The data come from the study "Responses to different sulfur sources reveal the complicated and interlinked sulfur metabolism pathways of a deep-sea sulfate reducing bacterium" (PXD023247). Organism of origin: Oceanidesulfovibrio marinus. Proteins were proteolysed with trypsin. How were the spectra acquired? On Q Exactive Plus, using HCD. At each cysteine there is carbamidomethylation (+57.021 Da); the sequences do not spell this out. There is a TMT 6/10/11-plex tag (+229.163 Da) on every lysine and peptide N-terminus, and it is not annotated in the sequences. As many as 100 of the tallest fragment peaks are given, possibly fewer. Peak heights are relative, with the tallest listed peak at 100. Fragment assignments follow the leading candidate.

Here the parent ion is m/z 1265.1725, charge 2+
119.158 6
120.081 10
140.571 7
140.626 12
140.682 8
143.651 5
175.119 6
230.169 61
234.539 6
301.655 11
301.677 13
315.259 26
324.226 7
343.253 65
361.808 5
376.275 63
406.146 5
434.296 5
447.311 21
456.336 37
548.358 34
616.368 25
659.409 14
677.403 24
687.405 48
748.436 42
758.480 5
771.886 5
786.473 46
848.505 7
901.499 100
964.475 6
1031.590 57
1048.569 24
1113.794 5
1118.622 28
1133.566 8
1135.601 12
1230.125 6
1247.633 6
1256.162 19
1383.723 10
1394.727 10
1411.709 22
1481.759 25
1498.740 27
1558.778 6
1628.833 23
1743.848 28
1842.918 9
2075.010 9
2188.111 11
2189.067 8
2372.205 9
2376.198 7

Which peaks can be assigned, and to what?
376.275,y1+ +K
447.311,y2+ +A
548.358,y3+ +T
677.403,y4+ +E
748.436,y5+ +A
1031.590,y8+ +PSV
1118.622,y9+ +S
1394.727,y11+ +EF
1481.759,y12+ +S
1628.833,y13+ +F
1743.848,y14+ +D
1842.918,y15+ +V
343.253,b1+ +I
456.336,b2+ +L
616.368,b3+ +C
687.405,b4+ +A
786.473,b5+ +V
901.499,b6+ +D
1048.569,b7+ +F
1135.601,b8+ +S
1411.709,b10+ +EF
1498.740,b11+ +S
315.259,a1+
659.409,a4+
758.480,a5+
1383.723,a10+
1256.162,precursor-H2O++
120.081,Imm-F
230.169,tag ion

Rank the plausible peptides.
{"ILCAVDFSEFSPSVAETAK": "99%"}

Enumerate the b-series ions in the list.
b1, b2, b3, b4, b5, b6, b7, b8, b10 and b11.